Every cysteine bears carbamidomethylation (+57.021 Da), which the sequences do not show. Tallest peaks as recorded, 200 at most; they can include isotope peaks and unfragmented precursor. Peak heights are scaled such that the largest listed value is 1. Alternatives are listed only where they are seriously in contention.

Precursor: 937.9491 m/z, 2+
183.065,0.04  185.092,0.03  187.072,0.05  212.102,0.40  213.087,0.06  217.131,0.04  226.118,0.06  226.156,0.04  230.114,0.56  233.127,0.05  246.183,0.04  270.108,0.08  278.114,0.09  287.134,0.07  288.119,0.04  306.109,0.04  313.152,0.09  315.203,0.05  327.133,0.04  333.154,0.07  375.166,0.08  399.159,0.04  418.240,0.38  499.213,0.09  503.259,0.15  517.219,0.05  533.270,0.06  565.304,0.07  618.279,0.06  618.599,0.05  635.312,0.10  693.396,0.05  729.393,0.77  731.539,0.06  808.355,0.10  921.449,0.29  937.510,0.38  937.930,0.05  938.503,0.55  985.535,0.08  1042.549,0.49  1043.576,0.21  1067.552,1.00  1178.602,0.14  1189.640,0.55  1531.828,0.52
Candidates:
1. ADTQTYQPYNKDW[Trp->Kynurenin]IK | 35%
Neutral mass: 1873.884 Da
Identified fragments:
* 1067.552 = y(8)
* 503.259 = int PYNK
* 1178.602 = y(9)-NH3
* 808.355 = b(7)
* 499.213 = b(5)-H2O
* 375.166 = int PYN
* 270.108 = b(3)-H2O
* 565.304 = y(4)
* 693.396 = y(5)
* 517.219 = b(5)
* 187.072 = b(2)
* 399.159 = b(4)-NH3
* 288.119 = b(3)

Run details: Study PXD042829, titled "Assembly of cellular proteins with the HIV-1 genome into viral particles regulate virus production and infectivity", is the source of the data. Source species: Homo sapiens. Experimental condition: strain: SupT1; material: Flag immunoprecipitate from cell lysate. For digestion, trypsin was used. The data come from Q Exactive. Where isotope peaks gave a fragment's charge, it was converted to its singly charged m/z.